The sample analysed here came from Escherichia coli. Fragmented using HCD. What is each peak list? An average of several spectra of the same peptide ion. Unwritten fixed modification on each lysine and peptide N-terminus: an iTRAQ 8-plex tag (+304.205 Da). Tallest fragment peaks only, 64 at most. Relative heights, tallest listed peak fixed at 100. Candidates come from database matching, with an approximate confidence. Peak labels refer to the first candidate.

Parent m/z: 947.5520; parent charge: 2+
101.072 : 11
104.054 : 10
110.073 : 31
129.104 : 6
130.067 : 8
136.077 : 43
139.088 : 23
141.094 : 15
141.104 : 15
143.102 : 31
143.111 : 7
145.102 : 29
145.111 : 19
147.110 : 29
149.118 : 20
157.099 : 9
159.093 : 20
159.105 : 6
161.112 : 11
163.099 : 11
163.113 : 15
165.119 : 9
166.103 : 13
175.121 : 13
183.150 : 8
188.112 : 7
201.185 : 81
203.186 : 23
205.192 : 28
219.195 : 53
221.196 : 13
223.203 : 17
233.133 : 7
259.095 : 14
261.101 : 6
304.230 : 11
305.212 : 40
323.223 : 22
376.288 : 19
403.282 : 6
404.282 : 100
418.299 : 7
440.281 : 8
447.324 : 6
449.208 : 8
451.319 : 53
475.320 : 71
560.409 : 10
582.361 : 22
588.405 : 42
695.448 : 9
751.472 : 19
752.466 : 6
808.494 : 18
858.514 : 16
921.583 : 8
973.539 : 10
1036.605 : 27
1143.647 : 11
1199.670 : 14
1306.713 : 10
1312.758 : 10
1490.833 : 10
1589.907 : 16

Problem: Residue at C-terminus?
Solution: Lysine [K].

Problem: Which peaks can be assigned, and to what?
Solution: y1 = 451.319, y2 = 582.361, y3 = 695.448, y4 = 858.514, y5 = 973.539, y7 = 1143.647, y8 = 1306.713, y10 = 1490.833, b1 = 404.282, b2 = 475.320, b3 = 588.405, b4 = 751.472, b5 = 808.494, b6 = 921.583, b7 = 1036.605, b8 = 1199.670, b9 = 1312.758, a1 = 376.288, a2 = 447.324, a3 = 560.409, int(YGID) = 449.208, immonium M = 104.054, immonium Y = 136.077, whole tag = 305.212, b4 isotope = 752.466

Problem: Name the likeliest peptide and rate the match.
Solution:
- VALYGIDYLMK (confidence 0.99)

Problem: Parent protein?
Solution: Formate acetyltransferase 1 (pflB, P09373), residues 185 to 195.